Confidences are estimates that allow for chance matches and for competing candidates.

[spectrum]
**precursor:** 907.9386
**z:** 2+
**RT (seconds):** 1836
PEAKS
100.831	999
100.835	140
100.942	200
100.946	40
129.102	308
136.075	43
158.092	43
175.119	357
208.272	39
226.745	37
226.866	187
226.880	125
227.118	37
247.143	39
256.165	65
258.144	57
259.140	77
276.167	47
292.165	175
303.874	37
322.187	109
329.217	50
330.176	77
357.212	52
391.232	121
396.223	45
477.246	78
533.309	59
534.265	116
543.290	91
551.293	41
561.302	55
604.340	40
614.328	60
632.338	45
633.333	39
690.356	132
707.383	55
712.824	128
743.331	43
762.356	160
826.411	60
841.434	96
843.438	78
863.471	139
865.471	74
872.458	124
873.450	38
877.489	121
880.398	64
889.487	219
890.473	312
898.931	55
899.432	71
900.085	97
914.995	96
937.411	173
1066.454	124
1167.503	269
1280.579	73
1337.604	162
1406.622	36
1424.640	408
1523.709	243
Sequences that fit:
* YKVSGLTEGHEYEFR (almost certain)
PTMs: none; Share of listed intensity explained: 39%; Bond coverage: 12 of 14; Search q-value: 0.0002; Species: Homo sapiens; Measured neutral mass: 1813.863 Da; Order not shown by the fragments: E11-E13
Peaks accounted for: 1424.64 y12 | 175.12 y1 | 1167.50 y9 | 1523.71 y13 | 292.17 b2 | 937.41 y7 | 1337.60 y11 | 762.36 y13^2 | 712.82 y12^2 | 1066.45 y8 | 391.23 b3 | 322.19 y2 | 1280.58 y10 | 899.43 parent-NH3^2 | 880.40 y6 | 826.41 y14^2 | 258.14 SGL internal | 898.93 parent-H2O^2 | 357.21 VSGL internal | 743.33 y5 | 136.08 imm(Y) | 158.09 y1-NH3 | 1406.62 y12-H2O

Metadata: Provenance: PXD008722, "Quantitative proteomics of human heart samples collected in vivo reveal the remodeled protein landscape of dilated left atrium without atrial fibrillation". Organism: Homo sapiens. Conditions of this sample: material: right atrium biopsy; clinical group: mitral valve regurgitation; fraction: 11. Enzyme used for proteolysis: trypsin. The peptide ions were fragmented by HCD; the mass spectrometer was Q Exactive.